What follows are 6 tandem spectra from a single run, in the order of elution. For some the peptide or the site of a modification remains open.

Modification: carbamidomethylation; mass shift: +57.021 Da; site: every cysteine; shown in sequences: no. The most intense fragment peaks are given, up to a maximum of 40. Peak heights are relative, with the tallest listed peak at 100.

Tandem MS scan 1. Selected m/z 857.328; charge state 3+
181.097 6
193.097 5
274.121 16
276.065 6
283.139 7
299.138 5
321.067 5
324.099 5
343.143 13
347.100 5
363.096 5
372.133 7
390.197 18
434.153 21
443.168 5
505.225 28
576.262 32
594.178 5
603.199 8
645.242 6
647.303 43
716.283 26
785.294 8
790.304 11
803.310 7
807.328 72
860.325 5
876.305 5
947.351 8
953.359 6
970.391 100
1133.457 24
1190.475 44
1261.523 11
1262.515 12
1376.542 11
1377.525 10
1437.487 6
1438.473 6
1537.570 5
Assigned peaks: 274.121 b2 | 276.065 internal-CD | 283.139 internal-PNA | 321.067 internal-CC | 324.099 internal-YC | 347.100 internal-CDA | 363.096 internal-SCD | 372.133 internal-CPN | 390.197 y3 | 434.153 b3 | 443.168 internal-CPNA | 505.225 y4 | 576.262 y5 | 645.242 b5 | 647.303 y6 | 716.283 b6 | 785.294 b7-H2O | 790.304 y7-NH3 | 803.310 b7 | 807.328 y7 | 860.325 b8 | 953.359 y8-NH3 | 970.391 y8 | 1133.457 y9 | 1190.475 y10 | 1261.523 y11 | 1376.542 y12
Candidate: ICCPNASGSSCDAGYYCAADNEK
Chance of being right: 0.99
Chemical formula: C101H152N30O41S4; Protein match: Prp 4 CRoW domain-containing protein (SMACR_01663, A0A8S9A4M7); Observed mass: 2568.962 Da; Residues the ladder does not order: I1-C2, P4-N5, S9-C11, N21-K23

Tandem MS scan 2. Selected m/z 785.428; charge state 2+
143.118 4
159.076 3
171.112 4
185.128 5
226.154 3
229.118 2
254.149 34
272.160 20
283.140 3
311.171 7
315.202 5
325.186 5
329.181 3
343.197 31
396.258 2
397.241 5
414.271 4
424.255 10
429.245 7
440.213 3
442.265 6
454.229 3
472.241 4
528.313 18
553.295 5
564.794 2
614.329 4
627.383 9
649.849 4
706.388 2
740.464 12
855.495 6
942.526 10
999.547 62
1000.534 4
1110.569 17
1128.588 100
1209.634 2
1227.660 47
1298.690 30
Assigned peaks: 143.118 internal-AV-CO | 159.076 b2 | 171.112 internal-AV | 185.128 internal-IA | 229.118 internal-VE | 254.149 b3-H2O | 272.160 b3 | 283.140 internal-N[Ammonia-loss]GK | 315.202 y3-NH3 | 325.186 b4-H2O | 343.197 b4 | 414.271 a5 | 424.255 b5-H2O | 429.245 y4 | 442.265 b5 | 528.313 y5 | 553.295 b6-H2O | 564.794 y11²⁺ | 614.329 y12²⁺ | 627.383 y6 | 649.849 y13²⁺ | 706.388 y14²⁺ | 740.464 y7 | 855.495 y8 | 942.526 y9 | 999.547 y10 | 1110.569 y11-H2O | 1128.588 y11 | 1209.634 y12-H2O | 1227.660 y12 | 1298.690 y13
Candidate: GTIAVEGSDLVVN[Ammonia-loss]GKK
Chance of being right: 0.55
Observed mass: 1568.841 Da

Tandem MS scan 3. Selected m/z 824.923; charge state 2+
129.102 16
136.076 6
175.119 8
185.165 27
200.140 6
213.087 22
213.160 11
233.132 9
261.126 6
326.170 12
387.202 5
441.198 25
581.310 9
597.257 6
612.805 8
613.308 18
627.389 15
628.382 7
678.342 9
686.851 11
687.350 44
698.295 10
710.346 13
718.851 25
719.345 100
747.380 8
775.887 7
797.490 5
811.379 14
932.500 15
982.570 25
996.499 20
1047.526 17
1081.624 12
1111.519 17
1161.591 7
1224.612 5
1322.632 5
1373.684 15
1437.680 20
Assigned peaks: 175.119 y1 | 185.165 a2 | 213.160 b2 | 326.170 internal-IPD | 441.198 internal-PDLN[Deamidated] | 597.257 y5 | 612.805 y11²⁺ | 686.851 y13-CH4SO²⁺ | 698.295 y6 | 710.346 y13-NH3²⁺ | 718.851 y13²⁺ | 747.380 y7-CH4SO | 811.379 y7 | 932.500 y9-CH4SO | 996.499 y9 | 1047.526 y10-CH4SO | 1111.519 y10 | 1224.612 y11 | 1322.632 y12-NH3
Candidate: VIPDLN[Deamidated]GKLTGMSM[Oxidation]R
Chance of being right: 0.55
Not ruled out: VIPDLN[Deamidated]GKLTGM[Oxidation]SMR (prob. 0.40)
Localization is not certain.
Protein match: Glyceraldehyde-3-phosphate dehydrogenase (GPD, Q8WZN0); Observed mass: 1647.831 Da

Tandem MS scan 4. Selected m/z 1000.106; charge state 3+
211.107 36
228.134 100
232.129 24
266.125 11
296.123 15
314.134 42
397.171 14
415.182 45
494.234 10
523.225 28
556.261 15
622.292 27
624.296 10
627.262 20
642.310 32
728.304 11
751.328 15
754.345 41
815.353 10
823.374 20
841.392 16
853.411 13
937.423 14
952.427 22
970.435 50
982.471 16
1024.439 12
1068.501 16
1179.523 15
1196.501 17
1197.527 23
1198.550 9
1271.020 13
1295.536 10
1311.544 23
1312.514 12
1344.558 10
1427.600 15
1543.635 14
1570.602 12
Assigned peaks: 211.107 b2-NH3 | 228.134 b2 | 232.129 y3 | 296.123 internal-PTD-H2O | 314.134 internal-PTD | 415.182 internal-PTDT | 494.234 internal-EVHQ | 523.225 internal-HQEQ | 556.261 internal-PDTLE | 624.296 b6-H2O | 627.262 internal-PTDTPD | 642.310 b6 | 754.345 y7 | 853.411 y8 | 937.423 b9-H2O | 982.471 y9 | 1068.501 b10 | 1311.544 b23-NH3²⁺ | 1427.600 y13
Candidate: VQPTDTPDTLEMQDGDCLEVHQEQVGG
Chance of being right: 0.90
Chemical formula: C122H192N34O50S2; Protein match: Ubiquitin-like domain-containing protein (SMACR_08473, A0A8S8ZGP5); Observed mass: 2997.296 Da; Residues the ladder does not order: V1-Q2, P3-T6, P7-L10, E11-D14, G15-L18, H21-Q24, V25-G27

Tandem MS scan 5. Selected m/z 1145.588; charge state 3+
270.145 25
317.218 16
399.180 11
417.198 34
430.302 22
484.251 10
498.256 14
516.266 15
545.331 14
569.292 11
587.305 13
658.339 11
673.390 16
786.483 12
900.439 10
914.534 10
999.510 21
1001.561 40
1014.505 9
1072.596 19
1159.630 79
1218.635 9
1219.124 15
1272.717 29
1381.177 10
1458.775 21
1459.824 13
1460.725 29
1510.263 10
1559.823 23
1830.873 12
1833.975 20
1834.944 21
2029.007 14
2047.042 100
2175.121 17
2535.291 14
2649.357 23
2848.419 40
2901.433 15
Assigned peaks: 270.145 b3-H2O | 317.218 y3 | 399.180 b4-H2O | 417.198 b4 | 430.302 y4 | 498.256 b5-H2O | 516.266 b5 | 545.331 y5 | 569.292 b6-H2O | 587.305 b6 | 658.339 b7 | 673.390 y6 | 786.483 y7 | 900.439 b9 | 914.534 y8 | 999.510 b10 | 1001.561 y9 | 1072.596 y10 | 1159.630 y11 | 1218.635 y23²⁺ | 1272.717 y12 | 1458.775 y14 | 1559.823 y15 | 1834.944 y18 | 2029.007 y20-H2O | 2047.042 y20 | 2175.121 y21 | 2535.291 y24 | 2649.357 y25 | 2848.419 y27 | 2901.433 y28-H2O
Candidate: STVEVAAQNVFNKPN[Deamidated]GAFTGEISASQLQDLGIK
Chance of being right: 0.98
Chemical formula: C150H240N40O52; Protein match: Triosephosphate isomerase (SMACR_02004, A0A8S8ZJU5); Observed mass: 3433.742 Da; Residues the ladder does not order: S1-E4, F11-N12, P14-N15, G16-F18, G20-E21, G31-K33

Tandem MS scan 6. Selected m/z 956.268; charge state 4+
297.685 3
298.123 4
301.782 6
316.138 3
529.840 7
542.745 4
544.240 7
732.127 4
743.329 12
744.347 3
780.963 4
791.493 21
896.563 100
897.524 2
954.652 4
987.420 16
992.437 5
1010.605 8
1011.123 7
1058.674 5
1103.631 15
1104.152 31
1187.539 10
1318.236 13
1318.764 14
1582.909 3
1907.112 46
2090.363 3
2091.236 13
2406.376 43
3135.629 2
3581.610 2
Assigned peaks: 529.840 y9²⁺ | 544.240 internal-PMSLD | 791.493 y14²⁺ | 896.563 y16²⁺ | 1010.605 y18²⁺ | 1058.674 y9 | 1103.631 y20²⁺ | 1187.539 b12 | 1907.112 y17 | 2091.236 y19 | 2406.376 y22
Candidate: SLPPM[Oxidation]ASSTAPMPMSLDAIDPIPALELPPPIIPLRR isolated at M+1
Chance of being right: 0.45
Not ruled out: SLPPMASSTAPM[Oxidation]PMSLDAIDPIPALELPPPIIPLRR isolated at M+1 (prob. 0.35); SLPPMASSTAPMPM[Oxidation]SLDAIDPIPALELPPPIIPLRR isolated at M+1 (prob. 0.05)
Localization is not certain.
Protein match: Ankyrin repeat protein nuc-2 (SMACR_06722, A0A8S8ZSB0); Observed mass: 3821.043 Da (M+1 peak)

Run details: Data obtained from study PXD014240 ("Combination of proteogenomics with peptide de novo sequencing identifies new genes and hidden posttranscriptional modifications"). The sample was sourced from Sordaria macrospora. Experimental condition: strain: R19027 (wild type); genotype: wild type; genome: PRJNA391581; material: mycelium; time: 7 days; medium: BMM liquid medium; method: trypsin digestion, pH 8. Digested with trypsin.